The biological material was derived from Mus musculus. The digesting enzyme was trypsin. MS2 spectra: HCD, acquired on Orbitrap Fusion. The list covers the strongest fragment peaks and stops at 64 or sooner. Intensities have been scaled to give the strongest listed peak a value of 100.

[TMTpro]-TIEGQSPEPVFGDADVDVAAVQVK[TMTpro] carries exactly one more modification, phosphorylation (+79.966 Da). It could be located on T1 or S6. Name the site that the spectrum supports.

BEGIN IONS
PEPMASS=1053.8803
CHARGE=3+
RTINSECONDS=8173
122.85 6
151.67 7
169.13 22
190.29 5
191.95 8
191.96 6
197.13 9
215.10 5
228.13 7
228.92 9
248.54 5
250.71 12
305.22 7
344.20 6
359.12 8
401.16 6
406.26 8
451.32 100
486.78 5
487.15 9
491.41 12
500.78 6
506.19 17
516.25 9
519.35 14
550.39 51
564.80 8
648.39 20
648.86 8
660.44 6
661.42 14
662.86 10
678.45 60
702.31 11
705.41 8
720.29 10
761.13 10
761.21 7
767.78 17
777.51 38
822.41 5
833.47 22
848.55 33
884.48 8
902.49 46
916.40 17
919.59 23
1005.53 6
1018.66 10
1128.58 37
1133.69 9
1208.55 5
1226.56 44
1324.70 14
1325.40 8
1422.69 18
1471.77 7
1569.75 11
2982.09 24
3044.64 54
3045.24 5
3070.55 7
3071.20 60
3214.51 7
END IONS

Localization to S6 is in line with b2 at 519.35, b3 at 648.39 and b5 at 833.47; localization to T1 is not. The site is S6, and the peptide is written [TMTpro]-TIEGQS[Phospho]PEPVFGDADVDVAAVQVK[TMTpro].

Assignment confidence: confident
What each peak is: internal PV-CO (169.13), internal PV (197.13), internal DV (215.10), internal VQ (228.13), whole tag (305.22), internal PVF (344.20), internal GDAD (359.12), internal DADV (401.16), b1 (406.26), y1 (451.32), internal PVFGD (516.25), b2 (519.35), y2 (550.39), b3 (648.39), y3-NH3 (661.42), y3 (678.45), b4 (705.41), y4 (777.51), b5 (833.47), y5 (848.55), b6-H3PO4 (902.49), y6 (919.59), y7 (1018.66), b8-H3PO4 (1128.58), y8 (1133.69), b8-H2O (1208.55), b8 (1226.56), b10-H3PO4 (1324.70), b10 (1422.69), b11-H3PO4 (1471.77), b11 (1569.75)